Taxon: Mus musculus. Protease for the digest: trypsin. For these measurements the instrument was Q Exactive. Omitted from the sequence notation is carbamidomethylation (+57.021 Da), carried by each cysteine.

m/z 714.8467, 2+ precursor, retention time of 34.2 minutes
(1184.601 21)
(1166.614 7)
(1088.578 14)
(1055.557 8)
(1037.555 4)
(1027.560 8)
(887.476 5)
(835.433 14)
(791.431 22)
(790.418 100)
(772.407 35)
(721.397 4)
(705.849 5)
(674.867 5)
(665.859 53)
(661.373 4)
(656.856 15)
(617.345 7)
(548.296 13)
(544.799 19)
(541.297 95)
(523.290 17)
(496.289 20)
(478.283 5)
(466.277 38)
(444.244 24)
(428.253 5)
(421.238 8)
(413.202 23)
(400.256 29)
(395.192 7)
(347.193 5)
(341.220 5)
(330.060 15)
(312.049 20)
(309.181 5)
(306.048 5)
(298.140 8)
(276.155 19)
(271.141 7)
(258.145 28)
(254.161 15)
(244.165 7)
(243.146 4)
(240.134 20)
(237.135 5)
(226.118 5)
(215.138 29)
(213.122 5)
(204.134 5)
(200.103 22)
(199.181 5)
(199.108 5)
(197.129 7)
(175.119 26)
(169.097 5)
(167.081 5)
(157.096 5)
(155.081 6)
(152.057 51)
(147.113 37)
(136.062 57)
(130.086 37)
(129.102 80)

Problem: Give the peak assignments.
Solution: [(129.102, "y1-18"), (130.086, "y1-17"), (147.113, "y1"), (155.081, "int(PG)"), (169.097, "int(PA)"), (215.138, "a2"), (226.118, "int(PGA)"), (254.161, "int(PR)"), (258.145, "y2-18"), (276.155, "y2"), (298.140, "int(PAE)"), (347.193, "y3"), (395.192, "int(PPAE)"), (444.244, "y4"), (496.289, "b4"), (523.290, "y5-18"), (541.297, "y5"), (544.799, "y11-98(2+)"), (665.859, "parent-98(2+)"), (721.397, "b7"), (790.418, "b8-98"), (835.433, "y9-98"), (887.476, "b9-98"), (1055.557, "b11-98"), (1088.578, "y11-98"), (1184.601, "b12-98")]

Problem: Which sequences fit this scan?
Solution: ELPRPGAS[Phospho]PPAEK [99%]

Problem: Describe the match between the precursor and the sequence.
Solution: The computed m/z is 714.8478; the error is therefore -1.5 ppm.

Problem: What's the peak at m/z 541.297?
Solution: m/z 541.297, ion y5, the last 5 residues (PPAEK), charge 1+.

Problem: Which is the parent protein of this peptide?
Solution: GTP cyclohydrolase 1 (Gch1, Q05915), residues 17 to 29.